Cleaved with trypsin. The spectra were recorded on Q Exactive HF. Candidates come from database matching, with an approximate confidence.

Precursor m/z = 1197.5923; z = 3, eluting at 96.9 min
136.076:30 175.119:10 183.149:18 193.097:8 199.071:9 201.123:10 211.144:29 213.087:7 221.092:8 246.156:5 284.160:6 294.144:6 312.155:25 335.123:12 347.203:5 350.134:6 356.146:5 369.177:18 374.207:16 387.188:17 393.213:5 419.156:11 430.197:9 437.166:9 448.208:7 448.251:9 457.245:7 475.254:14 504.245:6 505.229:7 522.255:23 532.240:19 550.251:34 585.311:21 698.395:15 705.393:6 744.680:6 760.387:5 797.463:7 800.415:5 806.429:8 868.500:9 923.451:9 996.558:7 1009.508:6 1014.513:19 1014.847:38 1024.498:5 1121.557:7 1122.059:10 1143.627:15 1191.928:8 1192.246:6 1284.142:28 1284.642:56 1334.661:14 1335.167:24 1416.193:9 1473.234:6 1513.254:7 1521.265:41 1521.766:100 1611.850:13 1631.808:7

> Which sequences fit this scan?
{"ESIGYPLYTPDISTAEQNPEEIFQAVIHTTAR": "firm"}

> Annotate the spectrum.
- 1521.766: y27^2 M+1
- 1284.642: y23^2 M+1
- 1521.265: y27^2
- 550.251: b5
- 136.076: Imm-Y
- 211.144: internal-PL
- 1284.142: y23^2
- 312.155: b3-18
- 1335.167: y24^2 M+1
- 522.255: a5
- 585.311: y5
- 532.240: b5-18
- 183.149: internal-PL-28
- 369.177: b4-18
- 387.188: b4
- 374.207: internal-YPL
- 698.395: y6
- 1143.627: y10
- 475.254: internal-PLYT
- 1334.661: y24^2
- 1611.850: y14
- 201.123: internal-SI
- 175.119: y1
- 448.251: y4
- 1416.193: y25^2
- 199.071: b2-18
- 923.451: b8
- 868.500: y8
- 430.197: internal-TAEQ
- 193.097: internal-GY-28
- 221.092: internal-GY
- 806.429: y14^2
- 1191.928: precursor-17^3
- 213.087: internal-PD
- 1121.557: b10
- 797.463: y7
- 996.558: y9
- 760.387: b7
- 356.146: internal-PEE
- 347.203: y3
- 246.156: y2
- 1024.498: b9